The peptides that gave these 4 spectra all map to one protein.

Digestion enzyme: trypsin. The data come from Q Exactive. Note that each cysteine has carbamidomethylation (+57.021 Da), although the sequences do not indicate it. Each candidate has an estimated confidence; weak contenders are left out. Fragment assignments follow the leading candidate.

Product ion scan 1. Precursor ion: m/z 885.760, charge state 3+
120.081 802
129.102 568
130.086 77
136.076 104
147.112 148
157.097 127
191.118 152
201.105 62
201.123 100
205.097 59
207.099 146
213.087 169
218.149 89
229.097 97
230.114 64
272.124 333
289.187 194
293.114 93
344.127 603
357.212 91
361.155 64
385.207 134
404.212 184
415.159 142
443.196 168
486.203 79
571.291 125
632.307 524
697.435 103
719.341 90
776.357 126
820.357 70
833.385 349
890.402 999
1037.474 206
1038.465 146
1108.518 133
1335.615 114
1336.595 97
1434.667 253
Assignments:
imm F 120.081
a2 129.102
y1-NH3 130.086
y1 147.112
b2 157.097
y2-NH3 201.123
int. FG 205.097
int. PD 213.087
y2 218.149
b3 272.124
y3 289.187
int. PDM 344.127
a4 357.212
b4 385.207
y4 404.212
int. PDMV 443.196
int. PMDAA 486.203
y6 632.307
y7 719.341
y8 776.357
y9 833.385
y10 890.402
y11 1037.474
y12 1108.518
b12 1335.615
b13 1434.667
Rank 1: GVDLMNSFKPDMVIAFGGGSPMDAAK
Conf.: 0.99

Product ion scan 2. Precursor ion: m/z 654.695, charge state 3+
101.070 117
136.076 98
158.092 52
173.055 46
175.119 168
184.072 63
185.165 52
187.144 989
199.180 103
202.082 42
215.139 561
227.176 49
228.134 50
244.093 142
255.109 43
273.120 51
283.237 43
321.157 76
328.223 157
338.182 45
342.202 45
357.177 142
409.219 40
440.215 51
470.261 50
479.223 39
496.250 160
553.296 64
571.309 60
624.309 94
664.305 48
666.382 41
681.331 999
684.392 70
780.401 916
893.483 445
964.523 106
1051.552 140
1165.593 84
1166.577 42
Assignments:
imm Q 101.070
imm Y 136.076
y1-NH3 158.092
int. DG 173.055
y1 175.119
int. NS-H2O 184.072
a2 187.144
int. II-CO 199.180
int. NS 202.082
b2 215.139
int. II 227.176
int. LN 228.134
int. DGA 244.093
int. NSA-H2O 255.109
int. NSA 273.120
y2-NH3 321.157
b3 328.223
y2 338.182
int. IID 342.202
int. IDGA 357.177
y3 409.219
y4-NH3 479.223
y4 496.250
y5 624.309
y6-NH3 664.305
b7-H2O 666.382
y6 681.331
b7 684.392
y7 780.401
y8 893.483
y9 964.523
y10 1051.552
y11 1165.593
Rank 1: TIIIDGALNSAIVGQSAYR
Conf.: 0.99

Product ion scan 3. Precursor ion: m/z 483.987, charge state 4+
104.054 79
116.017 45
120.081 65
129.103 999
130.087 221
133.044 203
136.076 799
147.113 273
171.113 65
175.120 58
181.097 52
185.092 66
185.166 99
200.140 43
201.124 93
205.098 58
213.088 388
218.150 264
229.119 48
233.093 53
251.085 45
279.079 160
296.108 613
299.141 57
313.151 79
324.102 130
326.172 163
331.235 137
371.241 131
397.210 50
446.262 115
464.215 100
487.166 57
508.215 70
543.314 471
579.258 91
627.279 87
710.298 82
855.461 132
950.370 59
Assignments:
y1-H2O 129.103
y1-NH3 130.087
a1 133.044
imm Y 136.076
y1 147.113
int. PD-CO 185.092
y2-H2O 200.140
y2-NH3 201.124
int. PD 213.088
y2 218.150
int. DI 229.119
a2 296.108
int. PTN 313.151
b2 324.102
int. PDI 326.172
y3 331.235
int. PDIA 397.210
y4 446.262
int. YGKD 464.215
b3 487.166
y5 543.314
b9-H2O++ 579.258
y8 855.461
b7 950.370
Rank 1: CYYGKDYKPTNPDIAK
Conf.: 0.99

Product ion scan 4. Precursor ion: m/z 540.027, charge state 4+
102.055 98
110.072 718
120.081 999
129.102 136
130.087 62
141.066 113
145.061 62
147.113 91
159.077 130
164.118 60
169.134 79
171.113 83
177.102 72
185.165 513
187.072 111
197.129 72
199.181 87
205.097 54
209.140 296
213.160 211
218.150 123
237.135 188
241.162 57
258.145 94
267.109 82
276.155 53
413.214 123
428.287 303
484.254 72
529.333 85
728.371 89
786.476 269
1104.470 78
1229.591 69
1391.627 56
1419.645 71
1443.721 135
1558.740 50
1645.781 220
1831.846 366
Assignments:
imm E 102.055
imm H 110.072
imm F 120.081
y1-H2O 129.102
y1-NH3 130.087
y1 147.113
int. GE-CO 159.077
int. IG 171.113
a2 185.165
int. GE 187.072
b2 213.160
y2-H2O 258.145
int. HE 267.109
y2 276.155
y3 413.214
y4 484.254
y6 728.371
y10 1229.591
y12 1443.721
y13 1558.740
y14 1645.781
y16 1831.846
Rank 1: VLIGESDTLERSEPFAHEK
Conf.: 0.99

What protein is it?
Aldehyde-alcohol dehydrogenase (adhE, A0A0B7H3C5, Treponema phagedenis).

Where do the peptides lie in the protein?
TIIIDGALNSAIVGQSAYR (285-303), VLIGESDTLERSEPFAHEK (318-336), GVDLMNSFKPDMVIAFGGGSPMDAAK (525-550), CYYGKDYKPTNPDIAK (856-871).

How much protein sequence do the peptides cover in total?
They account for 80 of the protein's 884 residues (9%).